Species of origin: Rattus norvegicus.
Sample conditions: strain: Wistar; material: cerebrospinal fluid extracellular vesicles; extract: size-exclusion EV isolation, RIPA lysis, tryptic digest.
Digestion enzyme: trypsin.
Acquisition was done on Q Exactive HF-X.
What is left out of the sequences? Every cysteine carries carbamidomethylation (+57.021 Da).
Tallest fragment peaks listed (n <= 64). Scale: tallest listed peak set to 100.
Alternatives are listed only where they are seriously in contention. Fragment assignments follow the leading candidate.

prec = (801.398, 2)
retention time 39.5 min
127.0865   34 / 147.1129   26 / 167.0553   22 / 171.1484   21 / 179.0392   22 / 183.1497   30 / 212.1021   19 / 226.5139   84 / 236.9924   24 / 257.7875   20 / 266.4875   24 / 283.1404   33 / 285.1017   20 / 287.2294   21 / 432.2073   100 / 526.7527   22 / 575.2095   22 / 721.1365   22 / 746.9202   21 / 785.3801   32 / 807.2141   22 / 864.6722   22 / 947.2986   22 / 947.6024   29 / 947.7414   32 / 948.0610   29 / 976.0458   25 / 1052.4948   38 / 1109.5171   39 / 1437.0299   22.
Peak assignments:
147.1129  y1+ +K
432.2073  y4+ +P[+15.9949]GD
785.3801  y8+
1052.4948  y11+ +PP[+15.9949]G
526.7527  y11++
1109.5171  y12+ +G
283.1404  b4+
127.0865  a2+
Peptide matches:
- GPAGPIGPP[+15.9949]GPAGQP[+15.9949]GDK	35%
- something unlisted	65%
Precursor neutral mass: 1600.781 Da